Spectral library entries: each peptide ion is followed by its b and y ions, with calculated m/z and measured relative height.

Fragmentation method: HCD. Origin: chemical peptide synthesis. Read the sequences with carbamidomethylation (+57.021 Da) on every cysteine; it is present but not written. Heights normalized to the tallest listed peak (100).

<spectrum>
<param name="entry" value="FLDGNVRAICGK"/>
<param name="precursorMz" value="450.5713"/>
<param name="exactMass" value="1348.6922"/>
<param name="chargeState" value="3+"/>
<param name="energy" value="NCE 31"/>
<data>
<peak mz="1089.547" intensity="2" label="y10"/>
<peak mz="974.520" intensity="2" label="y9"/>
<peak mz="803.456" intensity="2" label="y7"/>
<peak mz="704.387" intensity="4" label="y6"/>
<peak mz="601.819" intensity="44" label="y11^2"/>
<peak mz="548.286" intensity="3" label="y5"/>
<peak mz="545.277" intensity="100" label="y10^2"/>
<peak mz="487.764" intensity="41" label="y9^2"/>
<peak mz="477.249" intensity="2" label="y4"/>
<peak mz="459.253" intensity="2" label="y8^2"/>
<peak mz="402.231" intensity="1" label="y7^2"/>
<peak mz="364.165" intensity="12" label="y3"/>
<peak mz="261.160" intensity="5" label="b2"/>
<peak mz="204.134" intensity="11" label="y2"/>
<peak mz="147.113" intensity="6" label="y1"/>
</data>
</spectrum>

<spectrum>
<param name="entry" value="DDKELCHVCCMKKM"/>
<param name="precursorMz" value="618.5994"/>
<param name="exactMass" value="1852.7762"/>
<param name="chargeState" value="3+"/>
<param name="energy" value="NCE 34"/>
<data>
<peak mz="1157.471" intensity="4" label="b9"/>
<peak mz="1093.477" intensity="7" label="y8"/>
<peak mz="997.441" intensity="10" label="b8"/>
<peak mz="956.418" intensity="18" label="y7"/>
<peak mz="898.372" intensity="19" label="b7"/>
<peak mz="869.882" intensity="4" label="y13^2"/>
<peak mz="857.350" intensity="44" label="y6"/>
<peak mz="852.870" intensity="4" label="b13^2"/>
<peak mz="812.368" intensity="16" label="y12^2"/>
<peak mz="788.822" intensity="18" label="b12^2"/>
<peak mz="761.313" intensity="21" label="b6"/>
<peak mz="748.321" intensity="49" label="y11^2"/>
<peak mz="724.775" intensity="6" label="b11^2"/>
<peak mz="697.319" intensity="12" label="y5"/>
<peak mz="683.800" intensity="32" label="y10^2"/>
<peak mz="659.255" intensity="13" label="b10^2"/>
<peak mz="627.258" intensity="26" label="y9^2"/>
<peak mz="601.283" intensity="22" label="b5"/>
<peak mz="579.239" intensity="9" label="b9^2"/>
<peak mz="547.242" intensity="24" label="y8^2"/>
<peak mz="537.289" intensity="7" label="y4"/>
<peak mz="499.224" intensity="10" label="b8^2"/>
<peak mz="488.199" intensity="27" label="b4"/>
<peak mz="478.713" intensity="14" label="y7^2"/>
<peak mz="449.690" intensity="42" label="b7^2"/>
<peak mz="429.179" intensity="8" label="y6^2"/>
<peak mz="406.248" intensity="17" label="y3"/>
<peak mz="359.156" intensity="10" label="b3"/>
<peak mz="278.153" intensity="100" label="y2"/>
<peak mz="231.061" intensity="15" label="b2"/>
<peak mz="150.058" intensity="34" label="y1"/>
</data>
</spectrum>

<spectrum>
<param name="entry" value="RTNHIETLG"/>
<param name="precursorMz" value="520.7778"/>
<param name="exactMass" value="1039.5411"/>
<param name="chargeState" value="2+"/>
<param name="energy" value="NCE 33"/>
<data>
<peak mz="852.432" intensity="16" label="b7"/>
<peak mz="751.385" intensity="28" label="b6"/>
<peak mz="622.342" intensity="23" label="b5"/>
<peak mz="509.258" intensity="100" label="b4"/>
<peak mz="483.262" intensity="4" label="b8^2"/>
<peak mz="426.720" intensity="65" label="b7^2"/>
<peak mz="419.214" intensity="2" label="y4"/>
<peak mz="376.196" intensity="88" label="b6^2"/>
<peak mz="372.199" intensity="8" label="b3"/>
<peak mz="311.675" intensity="31" label="b5^2"/>
<peak mz="290.171" intensity="3" label="y3"/>
<peak mz="255.133" intensity="32" label="b4^2"/>
<peak mz="189.123" intensity="14" label="y2"/>
</data>
</spectrum>

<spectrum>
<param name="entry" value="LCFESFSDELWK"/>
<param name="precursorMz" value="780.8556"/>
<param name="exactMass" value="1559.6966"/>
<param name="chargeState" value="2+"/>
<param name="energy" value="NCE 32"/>
<data>
<peak mz="1447.620" intensity="5" label="y11"/>
<peak mz="1287.589" intensity="63" label="y10"/>
<peak mz="1140.521" intensity="37" label="y9"/>
<peak mz="1011.478" intensity="54" label="y8"/>
<peak mz="924.446" intensity="21" label="y7"/>
<peak mz="777.378" intensity="29" label="y6"/>
<peak mz="724.314" intensity="3" label="y11^2"/>
<peak mz="690.346" intensity="10" label="y5"/>
<peak mz="637.265" intensity="1" label="b5"/>
<peak mz="575.319" intensity="20" label="y4"/>
<peak mz="550.233" intensity="4" label="b4"/>
<peak mz="446.276" intensity="20" label="y3"/>
<peak mz="421.190" intensity="12" label="b3"/>
<peak mz="333.192" intensity="42" label="y2"/>
<peak mz="274.122" intensity="100" label="b2"/>
<peak mz="147.113" intensity="13" label="y1"/>
</data>
</spectrum>

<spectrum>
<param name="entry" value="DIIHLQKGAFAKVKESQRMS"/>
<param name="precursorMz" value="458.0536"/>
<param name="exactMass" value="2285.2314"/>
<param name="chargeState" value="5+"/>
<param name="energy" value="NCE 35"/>
<data>
<peak mz="964.488" intensity="20" label="y8"/>
<peak mz="865.420" intensity="33" label="y7"/>
<peak mz="847.954" intensity="7" label="y15^2"/>
<peak mz="783.925" intensity="47" label="y14^2"/>
<peak mz="737.325" intensity="53" label="y6"/>
<peak mz="719.877" intensity="73" label="y13^2"/>
<peak mz="691.366" intensity="27" label="y12^2"/>
<peak mz="655.848" intensity="47" label="y11^2"/>
<peak mz="649.019" intensity="60" label="y17^3"/>
<peak mz="608.282" intensity="60" label="y5"/>
<peak mz="603.333" intensity="73" label="y16^3"/>
<peak mz="582.314" intensity="53" label="y10^2"/>
<peak mz="546.795" intensity="40" label="y9^2"/>
<peak mz="522.952" intensity="27" label="y14^3"/>
<peak mz="521.250" intensity="13" label="y4"/>
<peak mz="480.254" intensity="27" label="y13^3"/>
<peak mz="479.261" intensity="13" label="b4"/>
<peak mz="461.247" intensity="13" label="y12^3"/>
<peak mz="437.568" intensity="20" label="y11^3"/>
<peak mz="433.213" intensity="40" label="y7^2"/>
<peak mz="393.191" intensity="20" label="y3"/>
<peak mz="240.134" intensity="33" label="b4^2"/>
<peak mz="229.118" intensity="53" label="b2"/>
<peak mz="106.050" intensity="100" label="y1"/>
</data>
</spectrum>

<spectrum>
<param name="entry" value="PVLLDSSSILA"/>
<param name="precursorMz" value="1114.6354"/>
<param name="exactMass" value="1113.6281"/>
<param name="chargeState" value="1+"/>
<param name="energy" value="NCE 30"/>
<data>
<peak mz="912.504" intensity="9" label="b9"/>
<peak mz="799.420" intensity="23" label="b8"/>
<peak mz="712.388" intensity="25" label="b7"/>
<peak mz="625.356" intensity="31" label="b6"/>
<peak mz="538.324" intensity="75" label="b5"/>
<peak mz="423.297" intensity="37" label="b4"/>
<peak mz="310.213" intensity="100" label="b3"/>
<peak mz="197.128" intensity="61" label="b2"/>
</data>
</spectrum>

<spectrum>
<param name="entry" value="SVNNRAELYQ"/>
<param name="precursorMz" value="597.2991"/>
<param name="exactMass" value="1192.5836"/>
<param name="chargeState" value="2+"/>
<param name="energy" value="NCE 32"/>
<data>
<peak mz="1047.522" intensity="64" label="b9"/>
<peak mz="1007.490" intensity="43" label="y8"/>
<peak mz="893.448" intensity="6" label="y7"/>
<peak mz="884.458" intensity="98" label="b8"/>
<peak mz="771.374" intensity="92" label="b7"/>
<peak mz="642.332" intensity="7" label="b6"/>
<peak mz="571.295" intensity="10" label="b5"/>
<peak mz="386.191" intensity="5" label="b7^2"/>
<peak mz="310.140" intensity="46" label="y2"/>
<peak mz="187.108" intensity="9" label="b2"/>
<peak mz="147.076" intensity="100" label="y1"/>
</data>
</spectrum>

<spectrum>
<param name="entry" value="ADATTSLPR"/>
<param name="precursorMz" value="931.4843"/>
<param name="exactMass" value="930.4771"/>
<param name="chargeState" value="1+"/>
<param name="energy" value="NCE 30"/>
<data>
<peak mz="745.420" intensity="100" label="y7"/>
<peak mz="660.320" intensity="2" label="b7"/>
<peak mz="573.336" intensity="2" label="y5"/>
<peak mz="547.236" intensity="4" label="b6"/>
<peak mz="472.288" intensity="3" label="y4"/>
<peak mz="385.256" intensity="5" label="y3"/>
<peak mz="272.172" intensity="14" label="y2"/>
<peak mz="258.108" intensity="1" label="b3"/>
<peak mz="175.119" intensity="3" label="y1"/>
</data>
</spectrum>

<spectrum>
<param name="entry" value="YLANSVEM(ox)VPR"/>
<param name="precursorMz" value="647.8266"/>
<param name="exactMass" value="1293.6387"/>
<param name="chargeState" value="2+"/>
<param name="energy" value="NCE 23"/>
<data>
<peak mz="1023.482" intensity="1" label="b9"/>
<peak mz="1018.499" intensity="22" label="y9"/>
<peak mz="947.461" intensity="12" label="y8"/>
<peak mz="833.419" intensity="9" label="y7"/>
<peak mz="746.387" intensity="7" label="y6"/>
<peak mz="648.335" intensity="100" label="b6"/>
<peak mz="647.318" intensity="14" label="y5"/>
<peak mz="566.295" intensity="3" label="y10^2"/>
<peak mz="549.267" intensity="2" label="b5"/>
<peak mz="518.276" intensity="3" label="y4"/>
<peak mz="509.753" intensity="7" label="y9^2"/>
<peak mz="474.234" intensity="1" label="y8^2"/>
<peak mz="462.235" intensity="3" label="b4"/>
<peak mz="417.213" intensity="2" label="y7^2"/>
<peak mz="371.240" intensity="2" label="y3"/>
<peak mz="348.192" intensity="7" label="b3"/>
<peak mz="277.155" intensity="24" label="b2"/>
<peak mz="272.172" intensity="11" label="y2"/>
<peak mz="175.119" intensity="1" label="y1"/>
</data>
</spectrum>

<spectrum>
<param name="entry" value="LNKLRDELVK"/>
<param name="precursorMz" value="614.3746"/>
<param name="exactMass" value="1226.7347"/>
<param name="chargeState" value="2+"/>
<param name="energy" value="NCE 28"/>
<data>
<peak mz="1081.636" intensity="100" label="b9"/>
<peak mz="1000.615" intensity="10" label="y8"/>
<peak mz="982.568" intensity="53" label="b8"/>
<peak mz="872.520" intensity="13" label="y7"/>
<peak mz="869.484" intensity="25" label="b7"/>
<peak mz="759.436" intensity="6" label="y6"/>
<peak mz="740.441" intensity="30" label="b6"/>
<peak mz="625.414" intensity="4" label="b5"/>
<peak mz="603.335" intensity="3" label="y5"/>
<peak mz="557.833" intensity="24" label="y9^2"/>
<peak mz="541.322" intensity="73" label="b9^2"/>
<peak mz="500.811" intensity="22" label="y8^2"/>
<peak mz="491.788" intensity="34" label="b8^2"/>
<peak mz="488.308" intensity="24" label="y4"/>
<peak mz="435.246" intensity="7" label="b7^2"/>
<peak mz="359.265" intensity="13" label="y3"/>
<peak mz="246.181" intensity="34" label="y2"/>
<peak mz="228.134" intensity="11" label="b2"/>
<peak mz="147.113" intensity="83" label="y1"/>
</data>
</spectrum>

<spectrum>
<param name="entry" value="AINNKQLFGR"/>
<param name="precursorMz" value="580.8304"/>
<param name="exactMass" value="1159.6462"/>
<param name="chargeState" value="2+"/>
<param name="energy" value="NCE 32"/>
<data>
<peak mz="976.532" intensity="96" label="y8"/>
<peak mz="862.489" intensity="48" label="y7"/>
<peak mz="748.446" intensity="48" label="y6"/>
<peak mz="669.368" intensity="10" label="b6"/>
<peak mz="620.352" intensity="100" label="y5"/>
<peak mz="545.312" intensity="22" label="y9^2"/>
<peak mz="541.309" intensity="15" label="b5"/>
<peak mz="492.293" intensity="60" label="y4"/>
<peak mz="488.770" intensity="61" label="y8^2"/>
<peak mz="431.748" intensity="19" label="y7^2"/>
<peak mz="379.209" intensity="39" label="y3"/>
<peak mz="374.727" intensity="11" label="y6^2"/>
<peak mz="299.171" intensity="14" label="b3"/>
<peak mz="232.140" intensity="27" label="y2"/>
<peak mz="185.128" intensity="28" label="b2"/>
<peak mz="175.119" intensity="32" label="y1"/>
</data>
</spectrum>